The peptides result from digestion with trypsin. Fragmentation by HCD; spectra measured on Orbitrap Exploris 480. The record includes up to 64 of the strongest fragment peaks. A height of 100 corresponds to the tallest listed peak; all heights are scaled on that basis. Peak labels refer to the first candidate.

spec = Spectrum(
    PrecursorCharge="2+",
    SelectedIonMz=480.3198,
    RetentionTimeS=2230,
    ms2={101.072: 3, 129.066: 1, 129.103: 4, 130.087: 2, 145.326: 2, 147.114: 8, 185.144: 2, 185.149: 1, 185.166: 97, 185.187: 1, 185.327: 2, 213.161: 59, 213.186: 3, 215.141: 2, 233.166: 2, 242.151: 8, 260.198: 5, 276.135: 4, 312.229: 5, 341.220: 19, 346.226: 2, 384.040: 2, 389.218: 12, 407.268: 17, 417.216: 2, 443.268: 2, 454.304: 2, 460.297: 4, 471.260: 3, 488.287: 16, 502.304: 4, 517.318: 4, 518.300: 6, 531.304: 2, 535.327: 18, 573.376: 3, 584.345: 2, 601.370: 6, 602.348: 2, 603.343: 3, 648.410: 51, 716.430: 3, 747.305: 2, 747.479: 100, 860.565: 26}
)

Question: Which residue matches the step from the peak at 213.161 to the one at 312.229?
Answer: Taking the difference yields 99.068, in agreement with valine (V), residue mass 99.068.

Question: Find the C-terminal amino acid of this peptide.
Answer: Lysine, symbol K.

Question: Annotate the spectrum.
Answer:
m/z 147.114: y1
m/z 260.198: y2
m/z 407.268: y3
m/z 535.327: y4
m/z 648.410: y5
m/z 747.479: y6
m/z 860.565: y7
m/z 213.161: b2
m/z 312.229: b3
m/z 129.103: y1-H2O
m/z 130.087: y1-NH3
m/z 517.318: y4-H2O
m/z 518.300: y4-NH3
m/z 185.166: a2
m/z 242.151: LQ internal
m/z 276.135: QF internal
m/z 341.220: VLQ internal
m/z 389.218: LQF internal
m/z 454.304: LVLQ internal
m/z 488.287: VLQF internal
m/z 502.304: LQFI internal
m/z 101.072: Q immonium

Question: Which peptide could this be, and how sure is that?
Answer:
#1 VLVLQFIK [99%]

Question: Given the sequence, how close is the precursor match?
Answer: Calculated m/z: 480.3180; error: +3.7 ppm.